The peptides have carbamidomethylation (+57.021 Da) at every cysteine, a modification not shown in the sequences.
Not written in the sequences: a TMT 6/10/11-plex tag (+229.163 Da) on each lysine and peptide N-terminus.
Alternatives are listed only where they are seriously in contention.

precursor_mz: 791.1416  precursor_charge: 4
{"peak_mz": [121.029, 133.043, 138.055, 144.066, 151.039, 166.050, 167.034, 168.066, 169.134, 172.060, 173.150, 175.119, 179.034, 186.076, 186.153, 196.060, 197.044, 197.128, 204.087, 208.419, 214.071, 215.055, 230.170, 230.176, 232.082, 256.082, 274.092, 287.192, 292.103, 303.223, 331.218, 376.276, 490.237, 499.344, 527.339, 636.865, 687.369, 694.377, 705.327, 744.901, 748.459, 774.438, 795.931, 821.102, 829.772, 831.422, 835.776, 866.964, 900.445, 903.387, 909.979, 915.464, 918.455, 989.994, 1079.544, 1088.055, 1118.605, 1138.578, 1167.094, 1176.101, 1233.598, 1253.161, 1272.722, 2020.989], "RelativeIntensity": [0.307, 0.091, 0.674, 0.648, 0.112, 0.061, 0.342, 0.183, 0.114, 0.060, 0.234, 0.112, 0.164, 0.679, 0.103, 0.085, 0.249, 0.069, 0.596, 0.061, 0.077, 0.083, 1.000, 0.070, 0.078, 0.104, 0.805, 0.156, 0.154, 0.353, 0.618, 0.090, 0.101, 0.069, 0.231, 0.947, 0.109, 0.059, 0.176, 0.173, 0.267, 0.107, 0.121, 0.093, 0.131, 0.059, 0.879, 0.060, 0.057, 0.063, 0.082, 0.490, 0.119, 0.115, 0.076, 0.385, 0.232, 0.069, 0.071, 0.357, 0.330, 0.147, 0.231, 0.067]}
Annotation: [(175.12, "y_1 +R"), (490.24, "y_5"), (705.33, "y_7 +SQ"), (915.46, "y_9 +PL"), (1272.72, "y_10 +K"), (636.87, "y_10^2+"), (694.38, "y_11^2+ +D"), (744.90, "y_12^2+ +T"), (909.98, "y_16^2+"), (989.99, "y_17^2+ +C"), (1088.06, "y_19^2+ +PV"), (331.22, "b_1 +T"), (527.34, "b_3 +PV"), (687.37, "b_4 +C"), (831.42, "b_6 +SG"), (918.46, "b_7 +S"), (1233.60, "b_10 +VTD"), (795.93, "b_11^2+ +K"), (1079.54, "y_19-17^2+"), (900.45, "b_7-18"), (303.22, "a_1"), (499.34, "a_3"), (138.06, "HexNAc fragment"), (144.07, "HexNAc fragment"), (168.07, "HexNAc-2H2O"), (186.08, "HexNAc-H2O"), (204.09, "HexNAc"), (274.09, "NeuAc-H2O"), (292.10, "NeuAc"), (835.78, "Y0^3+"), (1253.16, "Y0^2+"), (169.13, "internal-PV-28"), (197.13, "internal-PV"), (133.04, "Imm-C(cam)"), (230.17, "cleaved tag")]
Rank 1: TPVCSGSVTDKPLSQGNSGR + O-linked sugar of composition HexNAc1Hex1NeuAc1 (+656.228 Da) (site open)
ID confidence: strong, 90%

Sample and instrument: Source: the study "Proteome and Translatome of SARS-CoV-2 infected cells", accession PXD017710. This sample is of Homo sapiens origin. Sample details: run type: fraction series; material: cells; fraction: 4. The enzyme used for digestion was trypsin. The instrument was Q Exactive HF, and the fragmentation method was HCD.